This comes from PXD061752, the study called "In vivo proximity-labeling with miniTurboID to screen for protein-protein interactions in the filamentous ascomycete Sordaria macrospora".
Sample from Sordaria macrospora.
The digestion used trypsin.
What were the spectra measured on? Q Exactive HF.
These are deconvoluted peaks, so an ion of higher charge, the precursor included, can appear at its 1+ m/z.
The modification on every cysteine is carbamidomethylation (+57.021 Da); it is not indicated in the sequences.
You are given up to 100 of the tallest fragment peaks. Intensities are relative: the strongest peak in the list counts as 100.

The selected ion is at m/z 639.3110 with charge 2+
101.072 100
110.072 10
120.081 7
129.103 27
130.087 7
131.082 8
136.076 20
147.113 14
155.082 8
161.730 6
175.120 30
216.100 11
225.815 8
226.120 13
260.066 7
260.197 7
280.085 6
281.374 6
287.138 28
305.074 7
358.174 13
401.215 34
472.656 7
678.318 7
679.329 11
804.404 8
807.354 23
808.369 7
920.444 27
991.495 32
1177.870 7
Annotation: {"175.120": "y1", "401.215": "y3", "678.318": "y5", "807.354": "y6", "920.444": "y7", "991.495": "y8", "287.138": "b3", "358.174": "b4", "131.082": "a2", "216.100": "int. SQ", "101.072": "Imm-Q", "136.076": "Imm-Y"}
Putative peptide: ASQAIENYPER
Estimated probability: 99%
Modifications: none
Theoretical neutral mass: 1276.6048 Da
Precursor error: +2.1 ppm
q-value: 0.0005
Taxon: Sordaria macrospora
Order taken from the database: A1-Q3, N7-Y8, P9-E10